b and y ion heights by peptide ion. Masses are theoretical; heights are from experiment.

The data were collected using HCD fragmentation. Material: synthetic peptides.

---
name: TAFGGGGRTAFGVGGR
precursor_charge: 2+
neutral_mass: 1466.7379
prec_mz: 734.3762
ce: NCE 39
mz_values: [173.092, 175.119, 232.140, 289.162, 320.160, 377.182, 388.230, 445.252, 460.757, 517.778, 546.289, 574.800, 592.320, 648.334, 663.357, 683.852, 704.347, 764.405, 805.395, 876.432, 1023.501, 1080.522, 1179.591, 1236.612, 1293.633]
intensity_values: [1.000, 0.800, 0.107, 0.400, 0.080, 0.067, 0.133, 0.440, 0.067, 0.093, 0.080, 0.133, 0.440, 0.173, 0.440, 0.227, 0.240, 0.707, 0.040, 0.067, 0.080, 0.227, 0.040, 0.080, 0.067]
label: ["b2+", "y1+", "y2+", "y3+", "b3+", "b4+", "y4+", "y5+", "y9++", "y11++", "y12++", "y13++", "y6+", "y14++", "y7+", "y15++", "b8+", "y8+", "b9+", "b10+", "b11+", "b12+", "b13+", "b14+", "b15+"]

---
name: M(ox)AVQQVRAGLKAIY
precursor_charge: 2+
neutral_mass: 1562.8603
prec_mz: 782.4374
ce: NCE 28
mz_values: [182.081, 219.080, 295.165, 318.148, 446.207, 479.250, 494.297, 535.792, 574.265, 599.840, 607.381, 623.867, 635.358, 673.401, 691.900, 708.920, 735.440, 829.435, 891.541, 900.472, 957.493, 990.609, 1070.578, 1118.668, 1198.672, 1246.727, 1345.795]
intensity_values: [0.030, 0.200, 0.040, 0.280, 0.040, 0.030, 0.070, 0.030, 0.050, 0.200, 0.010, 0.040, 1.000, 0.050, 0.580, 0.020, 0.020, 0.040, 0.080, 0.030, 0.040, 0.060, 0.150, 0.070, 0.050, 0.110, 0.030]
label: ["y1+", "b2+", "y2+", "b3+", "b4+", "b9++", "y4+", "b10++", "b5+", "b11++", "y5+", "y11++", "b12++", "y12++", "b13++", "y13++", "y7+", "b7+", "y8+", "b8+", "b9+", "y9+", "b10+", "y10+", "b11+", "y11+", "y12+"]

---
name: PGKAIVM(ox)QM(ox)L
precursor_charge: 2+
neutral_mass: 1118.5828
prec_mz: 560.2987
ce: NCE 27
mz_values: [155.081, 279.137, 283.176, 354.214, 407.196, 421.234, 467.298, 494.751, 554.231, 566.366, 653.300, 713.401, 766.384, 837.421, 841.460, 988.495, 1022.537]
intensity_values: [0.080, 0.510, 0.450, 0.280, 0.350, 0.320, 0.820, 1.000, 0.600, 0.830, 0.510, 0.360, 0.070, 0.070, 0.270, 0.060, 0.150]
label: ["b2+", "y2+", "b3+", "b4+", "y3+", "b8++", "b5+", "b9++", "y4+", "b6+", "y5+", "b7+", "y6+", "y7+", "b8+", "b9+", "y9+"]

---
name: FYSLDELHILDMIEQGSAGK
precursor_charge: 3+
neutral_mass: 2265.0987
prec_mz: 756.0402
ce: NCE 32
mz_values: [147.113, 204.134, 275.171, 311.139, 362.203, 398.171, 419.225, 503.237, 547.283, 673.835, 676.326, 699.856, 789.410, 820.919, 878.433, 920.451, 934.975, 978.491, 1005.468, 1035.478, 1060.022, 1060.504, 1148.562, 1261.646, 1346.663, 1398.705]
intensity_values: [0.080, 0.180, 0.130, 0.500, 0.080, 0.160, 0.250, 0.010, 0.220, 0.030, 0.400, 0.220, 0.180, 0.050, 0.190, 0.190, 0.140, 1.000, 0.040, 0.290, 0.200, 0.250, 0.450, 0.230, 0.030, 0.140]
label: ["y1+", "y2+", "y3+", "b2+", "y4+", "b3+", "y5+", "b8++", "y6+", "b11++", "y7+", "y13++", "y8+", "y15++", "y16++", "y9+", "y17++", "y18++", "b8+", "y10+", "y19++", "b19++", "y11+", "y12+", "b11+", "y13+"]

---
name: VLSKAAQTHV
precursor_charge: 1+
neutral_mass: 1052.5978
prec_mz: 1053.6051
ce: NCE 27
mz_values: [255.145, 356.193, 428.287, 484.251, 499.324, 555.289, 570.361, 626.326, 698.420, 754.421, 799.467, 841.453, 936.526, 954.537]
intensity_values: [0.190, 0.130, 0.070, 0.340, 0.140, 0.610, 0.330, 0.420, 0.560, 0.140, 0.650, 0.270, 1.000, 0.550]
label: ["y2+", "y3+", "b4+", "y4+", "b5+", "y5+", "b6+", "y6+", "b7+", "y7+", "b8+", "y8+", "b9+", "y9+"]

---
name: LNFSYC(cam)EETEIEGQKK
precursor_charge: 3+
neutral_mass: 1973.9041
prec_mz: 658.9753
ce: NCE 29
mz_values: [147.113, 228.134, 275.208, 375.203, 460.288, 466.756, 589.330, 595.799, 675.814, 702.414, 757.346, 800.862, 831.457, 874.396, 931.417, 932.505, 1061.547, 1190.590, 1350.621, 1600.716]
intensity_values: [0.350, 0.850, 0.140, 0.090, 0.230, 0.050, 0.290, 0.080, 0.580, 0.270, 0.860, 0.900, 0.180, 1.000, 0.490, 0.260, 0.240, 0.240, 0.140, 0.060]
label: ["y1+", "b2+", "y2+", "b3+", "y4+", "y8++", "y5+", "y10++", "y11++", "y6+", "y12++", "y13++", "y7+", "y14++", "y15++", "y8+", "y9+", "y10+", "y11+", "y13+"]

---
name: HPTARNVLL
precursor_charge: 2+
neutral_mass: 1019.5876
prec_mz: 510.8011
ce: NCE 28
mz_values: [132.102, 235.119, 245.186, 339.178, 388.712, 442.272, 445.254, 685.436, 776.416, 786.483, 883.536, 889.500]
intensity_values: [0.040, 0.510, 0.050, 0.020, 0.080, 0.440, 0.200, 0.070, 0.020, 0.360, 1.000, 0.010]
label: ["y1+", "b2+", "y2+", "b6++", "b7++", "y8++", "b8++", "y6+", "b7+", "y7+", "y8+", "b8+"]

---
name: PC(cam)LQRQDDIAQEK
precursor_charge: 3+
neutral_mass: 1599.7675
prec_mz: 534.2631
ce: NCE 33
mz_values: [147.113, 258.091, 371.175, 499.233, 551.778, 599.288, 615.807, 655.334, 672.349, 703.362, 752.365, 783.393, 1102.549, 1230.607]
intensity_values: [0.316, 1.000, 0.631, 0.790, 0.184, 0.079, 0.184, 0.105, 0.526, 0.105, 0.631, 0.026, 0.263, 0.105]
label: ["y1+", "b2+", "b3+", "b4+", "y9++", "b10++", "y10++", "b5+", "y11++", "y6+", "y12++", "b6+", "y9+", "y10+"]

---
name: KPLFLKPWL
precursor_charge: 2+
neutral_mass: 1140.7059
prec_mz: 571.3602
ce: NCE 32
mz_values: [132.102, 226.155, 318.181, 339.239, 412.773, 415.234, 486.307, 505.813, 507.313, 543.329, 599.392, 656.413, 727.487, 803.481, 916.565, 1013.618]
intensity_values: [0.296, 0.276, 0.214, 0.174, 0.092, 1.000, 0.204, 0.235, 0.378, 0.316, 0.786, 0.153, 0.306, 0.520, 0.296, 0.490]
label: ["y1+", "b2+", "y2+", "b3+", "b7++", "y3+", "b4+", "b8++", "y8++", "y4+", "b5+", "y5+", "b6+", "y6+", "y7+", "y8+"]

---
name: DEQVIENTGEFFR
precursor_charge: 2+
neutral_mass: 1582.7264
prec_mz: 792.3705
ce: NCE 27
mz_values: [175.119, 245.077, 322.187, 373.135, 469.256, 472.204, 585.288, 598.298, 655.320, 670.336, 714.330, 756.367, 870.410, 929.421, 999.453, 1112.537, 1211.605, 1339.664]
intensity_values: [0.090, 0.260, 0.070, 1.000, 0.120, 0.670, 0.120, 0.040, 0.180, 0.040, 0.040, 0.150, 0.330, 0.020, 0.730, 0.800, 0.220, 0.020]
label: ["y1+", "b2+", "y2+", "b3+", "y3+", "b4+", "b5+", "y4+", "y5+", "y11++", "b6+", "y6+", "y7+", "b8+", "y8+", "y9+", "y10+", "y11+"]

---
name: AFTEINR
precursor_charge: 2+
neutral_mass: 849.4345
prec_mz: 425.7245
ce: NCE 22
mz_values: [175.119, 219.113, 289.162, 316.672, 320.160, 390.206, 402.246, 531.289, 632.336, 779.405]
intensity_values: [0.010, 0.230, 0.050, 0.100, 0.040, 0.070, 0.180, 0.220, 1.000, 0.020]
label: ["y1+", "b2+", "y2+", "y5++", "b3+", "y6++", "y3+", "y4+", "y5+", "y6+"]

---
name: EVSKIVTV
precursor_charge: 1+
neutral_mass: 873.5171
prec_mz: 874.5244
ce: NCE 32
mz_values: [219.134, 229.118, 316.150, 444.245, 557.329, 559.381, 646.413, 656.398, 757.445]
intensity_values: [0.050, 0.130, 0.120, 0.440, 1.000, 0.090, 0.100, 0.560, 0.100]
label: ["y2+", "b2+", "b3+", "b4+", "b5+", "y5+", "y6+", "b6+", "b7+"]